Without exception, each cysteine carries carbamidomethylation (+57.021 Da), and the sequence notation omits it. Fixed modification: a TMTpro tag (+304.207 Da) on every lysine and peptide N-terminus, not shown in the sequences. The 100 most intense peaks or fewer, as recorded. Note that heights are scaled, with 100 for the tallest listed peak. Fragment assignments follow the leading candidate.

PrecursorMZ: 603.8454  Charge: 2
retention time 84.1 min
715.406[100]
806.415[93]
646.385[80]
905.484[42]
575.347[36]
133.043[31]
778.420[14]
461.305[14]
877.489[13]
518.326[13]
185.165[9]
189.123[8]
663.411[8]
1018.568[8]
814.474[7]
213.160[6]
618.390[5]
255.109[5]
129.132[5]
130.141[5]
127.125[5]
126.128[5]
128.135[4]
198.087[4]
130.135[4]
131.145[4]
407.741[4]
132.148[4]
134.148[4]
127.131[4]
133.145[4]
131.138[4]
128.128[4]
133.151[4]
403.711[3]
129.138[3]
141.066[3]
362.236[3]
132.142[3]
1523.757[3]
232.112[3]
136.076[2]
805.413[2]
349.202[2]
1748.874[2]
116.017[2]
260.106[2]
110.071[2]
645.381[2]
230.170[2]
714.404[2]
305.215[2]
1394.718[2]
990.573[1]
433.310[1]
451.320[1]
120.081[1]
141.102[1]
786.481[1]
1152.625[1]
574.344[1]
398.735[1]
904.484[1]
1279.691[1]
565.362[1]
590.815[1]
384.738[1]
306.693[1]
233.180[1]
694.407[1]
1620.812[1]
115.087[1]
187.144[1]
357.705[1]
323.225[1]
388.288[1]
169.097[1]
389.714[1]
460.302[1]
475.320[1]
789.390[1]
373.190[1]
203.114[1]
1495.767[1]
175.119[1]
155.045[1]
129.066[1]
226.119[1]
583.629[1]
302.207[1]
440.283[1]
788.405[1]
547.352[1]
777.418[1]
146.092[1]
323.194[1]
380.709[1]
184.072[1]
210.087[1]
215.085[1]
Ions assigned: y2 (189.123), y3 (302.207), b1 (362.236), b2 (461.305), b3 (518.326), b4 (575.347), b5 (646.385), b6 (806.415), b7 (905.484), b8 (1018.568), b6-H2O (788.405), a2 (433.310), a4 (547.352), a5 (618.390), a6 (778.420), a7 (877.489), a8 (990.573), internal-GA (129.066), internal-VL-CO (185.165), internal-VL (213.160), internal-CV-CO (232.112), internal-CV (260.106), internal-CVL (373.190), immonium C(cam) (133.043), cleaved tag (305.215), tag reporter (126.128), tag reporter (127.125), tag reporter (127.131), tag reporter (128.128), tag reporter (128.135), tag reporter (129.132), tag reporter (129.138), tag reporter (130.135), tag reporter (130.141), tag reporter (131.138), tag reporter (131.145), tag reporter (132.142), tag reporter (132.148), tag reporter (133.145), tag reporter (133.151), tag reporter (134.148)
Candidates:
1. GVGGACVLVA, probability 0.99
PTMs: only the fixed ones | Chemical formula: C46[13C]7H92N12[15N]2O15S | Share of listed intensity explained: 71% | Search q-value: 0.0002 | Neutral mass: 1205.676 Da

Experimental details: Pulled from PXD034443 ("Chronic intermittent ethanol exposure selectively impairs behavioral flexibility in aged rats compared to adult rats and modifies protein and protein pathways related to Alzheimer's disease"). Sample origin: Rattus norvegicus. Experimental condition: material: hippocampus; time: young adult (8 weeks old at start); tmt mix: ethanol gavage and water gavage rats; fraction: 2. The enzyme used for digestion was trypsin. Instrument of acquisition: Q Exactive HF.